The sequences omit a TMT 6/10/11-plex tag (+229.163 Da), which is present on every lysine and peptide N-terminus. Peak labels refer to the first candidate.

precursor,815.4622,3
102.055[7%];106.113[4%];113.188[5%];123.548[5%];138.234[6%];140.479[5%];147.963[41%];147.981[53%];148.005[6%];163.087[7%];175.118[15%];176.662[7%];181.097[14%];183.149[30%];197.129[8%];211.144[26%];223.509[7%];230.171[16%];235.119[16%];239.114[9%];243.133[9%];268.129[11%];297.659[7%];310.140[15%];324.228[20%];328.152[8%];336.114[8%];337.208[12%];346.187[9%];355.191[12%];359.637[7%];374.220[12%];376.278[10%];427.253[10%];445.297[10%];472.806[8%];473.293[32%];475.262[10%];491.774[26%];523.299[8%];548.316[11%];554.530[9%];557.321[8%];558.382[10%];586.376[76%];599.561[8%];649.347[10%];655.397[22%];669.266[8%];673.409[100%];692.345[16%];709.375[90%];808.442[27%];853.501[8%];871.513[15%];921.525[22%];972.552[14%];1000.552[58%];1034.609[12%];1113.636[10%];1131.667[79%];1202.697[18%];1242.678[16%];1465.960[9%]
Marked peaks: {"102.06": "imm(E)", "175.12": "y1", "183.15": "internal PI-CO", "197.13": "internal VP", "211.14": "internal PI", "230.17": "intact tag", "235.12": "internal PH", "239.11": "internal HT", "243.13": "internal EL", "297.66": "y5-H2O++", "310.14": "internal PTE-H2O", "324.23": "internal PIL", "328.15": "internal PTE", "346.19": "y6-H2O++", "355.19": "y6++", "374.22": "b2", "445.30": "a3", "473.29": "b3", "475.26": "y4", "558.38": "a4", "586.38": "b4", "655.40": "b5-H2O", "673.41": "b5", "692.35": "y6-NH3", "709.38": "y6", "808.44": "y7", "853.50": "b7-H2O", "871.51": "b7", "921.53": "y8", "972.55": "a8", "1000.55": "b8", "1034.61": "y9", "1113.64": "b9", "1131.67": "y10", "1202.70": "y11", "1242.68": "b10"}
Leading candidate: GSVISPTELEAPILVPHTAQR
Posterior probability: 0.99
Alternative assignments: none close
Monoisotopic mass: 2443.3638 Da | Precursor error: +0.4 ppm | Matched intensity: 73% | Backbone bonds with an ion: 15 of 20 | Precursor neutral mass: 2443.365 Da

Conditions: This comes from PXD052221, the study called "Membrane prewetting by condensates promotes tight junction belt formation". Material from Canis lupus familiaris was analysed. Conditions of this sample: strain: MDCK-II. The sample was digested using trypsin. Instrument for these spectra: Orbitrap Fusion Lumos.